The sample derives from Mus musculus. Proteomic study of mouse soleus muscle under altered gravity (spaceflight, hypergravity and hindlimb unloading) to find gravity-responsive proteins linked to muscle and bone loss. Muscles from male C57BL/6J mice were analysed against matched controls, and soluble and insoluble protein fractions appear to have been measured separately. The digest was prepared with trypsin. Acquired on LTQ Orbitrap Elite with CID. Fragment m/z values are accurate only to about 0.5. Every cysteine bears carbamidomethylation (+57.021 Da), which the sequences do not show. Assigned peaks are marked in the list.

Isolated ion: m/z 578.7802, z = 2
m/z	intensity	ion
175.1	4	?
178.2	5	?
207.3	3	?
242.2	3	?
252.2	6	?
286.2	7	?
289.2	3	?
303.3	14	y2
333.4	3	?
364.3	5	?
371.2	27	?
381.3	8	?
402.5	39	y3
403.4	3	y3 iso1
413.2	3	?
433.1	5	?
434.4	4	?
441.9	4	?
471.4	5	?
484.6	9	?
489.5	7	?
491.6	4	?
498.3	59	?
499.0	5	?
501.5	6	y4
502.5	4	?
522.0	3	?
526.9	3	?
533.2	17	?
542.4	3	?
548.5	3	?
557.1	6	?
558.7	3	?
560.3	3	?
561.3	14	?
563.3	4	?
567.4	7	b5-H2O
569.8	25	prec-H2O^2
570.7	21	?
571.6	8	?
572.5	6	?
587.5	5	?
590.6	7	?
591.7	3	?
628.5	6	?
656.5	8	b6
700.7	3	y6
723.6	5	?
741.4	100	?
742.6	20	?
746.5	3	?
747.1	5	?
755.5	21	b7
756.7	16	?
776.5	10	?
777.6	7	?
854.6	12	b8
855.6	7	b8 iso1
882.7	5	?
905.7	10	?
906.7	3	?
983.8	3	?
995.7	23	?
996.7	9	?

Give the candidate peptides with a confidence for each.
(-17.03)-QGQCQAVVQR
Probability: 0.95

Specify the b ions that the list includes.
b6, b7 and b8.